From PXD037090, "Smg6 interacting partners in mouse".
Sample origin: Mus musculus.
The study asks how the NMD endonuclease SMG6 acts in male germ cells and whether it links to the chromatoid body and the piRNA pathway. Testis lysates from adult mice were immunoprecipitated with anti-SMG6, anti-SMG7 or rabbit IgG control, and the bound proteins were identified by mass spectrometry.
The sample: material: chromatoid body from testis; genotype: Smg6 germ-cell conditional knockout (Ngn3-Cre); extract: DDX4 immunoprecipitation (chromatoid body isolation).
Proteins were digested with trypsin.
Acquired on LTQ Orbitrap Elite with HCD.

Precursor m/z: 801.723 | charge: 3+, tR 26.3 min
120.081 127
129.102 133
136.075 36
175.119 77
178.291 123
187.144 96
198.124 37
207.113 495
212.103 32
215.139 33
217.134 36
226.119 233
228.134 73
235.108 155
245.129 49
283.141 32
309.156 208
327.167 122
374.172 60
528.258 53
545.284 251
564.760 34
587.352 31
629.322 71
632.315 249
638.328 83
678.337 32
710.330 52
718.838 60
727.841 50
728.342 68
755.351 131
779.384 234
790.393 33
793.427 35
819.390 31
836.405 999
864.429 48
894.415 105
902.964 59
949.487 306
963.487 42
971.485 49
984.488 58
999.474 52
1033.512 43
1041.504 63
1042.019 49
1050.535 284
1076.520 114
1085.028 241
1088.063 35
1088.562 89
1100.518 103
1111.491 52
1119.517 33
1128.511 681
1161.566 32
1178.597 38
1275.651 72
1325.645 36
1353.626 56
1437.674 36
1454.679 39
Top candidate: SFSNYRPFEPQTLGFSPSWR (confidence 0.99)
Mods: none | Molecular formula: C112H155N29O31 | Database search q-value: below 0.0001 | Protein: Selenide, water dikinase 2 (Sephs2, P97364) | Species: Mus musculus | Residues whose order the peaks leave open: S1-F2, P7-F8, P17-W19
Explained peaks:
* 120.081 = Imm-F
* 136.075 = Imm-Y
* 175.119 = y1
* 187.144 = TL-CO internal
* 198.124 = PQ-CO internal
* 207.113 = a2
* 215.139 = TL internal
* 217.134 = PF-CO internal
* 226.119 = PQ internal
* 235.108 = b2
* 245.129 = PF internal
* 309.156 = PQT-H2O internal
* 327.167 = PQT internal
* 374.172 = PFE internal
* 528.258 = y4-NH3
* 545.284 = y4
* 564.760 = b9^2+
* 629.322 = y11-H2O^2+
* 632.315 = y5
* 638.328 = y11^2+
* 718.838 = b12-H2O^2+
* 727.841 = b12^2+
* 728.342 = b12^2+ isotope
* 755.351 = b6
* 779.384 = y6
* 836.405 = y7
* 902.964 = y15^2+
* 949.487 = y8
* 984.488 = y16^2+
* 999.474 = b8
* 1033.512 = y9-NH3
* 1041.504 = y17^2+
* 1050.535 = y9
* 1076.520 = y18-NH3^2+
* 1085.028 = y18^2+
* 1100.518 = a9
* 1111.491 = b9-NH3
* 1128.511 = b9
* 1161.566 = y10-NH3
* 1178.597 = y10
* 1275.651 = y11
* 1353.626 = b11
* 1454.679 = b12